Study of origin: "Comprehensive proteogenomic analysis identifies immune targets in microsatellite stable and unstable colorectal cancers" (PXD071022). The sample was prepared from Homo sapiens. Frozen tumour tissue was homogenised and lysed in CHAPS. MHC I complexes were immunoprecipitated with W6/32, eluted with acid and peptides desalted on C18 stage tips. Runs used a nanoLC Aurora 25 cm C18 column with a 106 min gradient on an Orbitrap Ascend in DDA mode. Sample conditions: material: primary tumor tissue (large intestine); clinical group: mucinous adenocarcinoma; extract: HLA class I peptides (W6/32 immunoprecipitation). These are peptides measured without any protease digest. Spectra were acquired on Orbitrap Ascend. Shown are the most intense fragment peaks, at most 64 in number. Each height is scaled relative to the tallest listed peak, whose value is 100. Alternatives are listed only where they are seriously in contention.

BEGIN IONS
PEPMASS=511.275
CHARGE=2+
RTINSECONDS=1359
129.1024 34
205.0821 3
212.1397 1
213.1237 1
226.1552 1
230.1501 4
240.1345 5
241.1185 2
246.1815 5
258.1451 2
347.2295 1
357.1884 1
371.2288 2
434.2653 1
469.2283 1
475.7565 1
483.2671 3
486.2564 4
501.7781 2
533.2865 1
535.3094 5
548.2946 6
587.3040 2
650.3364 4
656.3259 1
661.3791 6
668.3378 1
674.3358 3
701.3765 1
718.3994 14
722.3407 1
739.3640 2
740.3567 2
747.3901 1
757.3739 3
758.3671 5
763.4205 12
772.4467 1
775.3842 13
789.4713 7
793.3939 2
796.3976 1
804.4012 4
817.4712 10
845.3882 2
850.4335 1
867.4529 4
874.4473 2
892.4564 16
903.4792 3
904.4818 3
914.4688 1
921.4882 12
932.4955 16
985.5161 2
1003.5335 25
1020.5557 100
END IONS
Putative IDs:
1) KPQGHIGVDA	secure
Molecular formula: C44H72N14O14; Matched intensity: 18%; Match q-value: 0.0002; Species: Homo sapiens
Peak labels:
ion	m/z
y2+ +DA	205.08
y7+	668.34
y8+ +Q	796.40
b2+ +KP	226.16
b5+ +QGH	548.29
b6+ +I	661.38
b7+ +G	718.40
b8+ +V	817.47
b9+ +D	932.50
b7-NH3+	701.38
a8+	789.47
Likely co-fragmented peptide: KEIDTSTKV, 2+, precursor 510.78. Ions: y2+ 246.18, b2+ 258.15, y3+ 347.23, b3+ 371.23, b4+ 486.26, y5+ 535.31, b5+ 587.30, y6+ 650.34, b6+ 674.34, y7+ 763.42, b7+ 775.38, b8+ 903.48